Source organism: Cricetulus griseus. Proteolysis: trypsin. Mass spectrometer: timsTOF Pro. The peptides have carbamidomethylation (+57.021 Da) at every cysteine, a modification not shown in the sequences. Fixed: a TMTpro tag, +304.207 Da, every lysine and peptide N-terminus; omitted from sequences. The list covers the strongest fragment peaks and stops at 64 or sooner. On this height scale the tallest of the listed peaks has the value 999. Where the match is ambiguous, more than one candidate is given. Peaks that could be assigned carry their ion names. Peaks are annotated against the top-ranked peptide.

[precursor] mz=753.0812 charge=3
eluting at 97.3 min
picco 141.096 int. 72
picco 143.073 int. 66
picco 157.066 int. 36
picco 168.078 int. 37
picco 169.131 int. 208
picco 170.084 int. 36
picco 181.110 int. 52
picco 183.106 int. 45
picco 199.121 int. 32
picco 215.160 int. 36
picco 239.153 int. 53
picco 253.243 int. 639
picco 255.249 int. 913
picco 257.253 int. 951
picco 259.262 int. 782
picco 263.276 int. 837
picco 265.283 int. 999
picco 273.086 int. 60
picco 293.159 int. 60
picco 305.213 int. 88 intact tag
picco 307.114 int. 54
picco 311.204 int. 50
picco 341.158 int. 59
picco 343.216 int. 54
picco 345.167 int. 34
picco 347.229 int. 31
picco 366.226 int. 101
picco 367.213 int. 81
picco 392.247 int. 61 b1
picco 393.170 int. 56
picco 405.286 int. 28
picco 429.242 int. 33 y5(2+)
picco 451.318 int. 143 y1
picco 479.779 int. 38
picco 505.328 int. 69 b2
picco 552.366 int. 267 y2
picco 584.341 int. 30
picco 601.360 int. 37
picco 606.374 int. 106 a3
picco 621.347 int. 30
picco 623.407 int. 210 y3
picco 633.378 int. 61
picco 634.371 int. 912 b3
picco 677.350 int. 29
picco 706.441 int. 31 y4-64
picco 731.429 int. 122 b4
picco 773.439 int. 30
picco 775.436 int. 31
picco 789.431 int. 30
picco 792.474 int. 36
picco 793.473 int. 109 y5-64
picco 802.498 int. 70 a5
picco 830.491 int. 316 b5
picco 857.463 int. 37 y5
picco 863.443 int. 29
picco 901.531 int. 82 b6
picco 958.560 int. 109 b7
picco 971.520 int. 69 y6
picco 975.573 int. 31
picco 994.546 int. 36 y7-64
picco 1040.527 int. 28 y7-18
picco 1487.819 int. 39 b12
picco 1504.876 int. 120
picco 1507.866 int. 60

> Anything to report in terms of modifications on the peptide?
Yes, it is modified: oxidation on M13.

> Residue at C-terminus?
Lysine, i.e. K.

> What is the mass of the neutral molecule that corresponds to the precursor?
Computed: 2256.222 Da. Method: (m/z − 1.00728) × 3.

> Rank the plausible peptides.
SLEPVAGQLSNSM(ox)ATK
Match confidence: near certain, 99%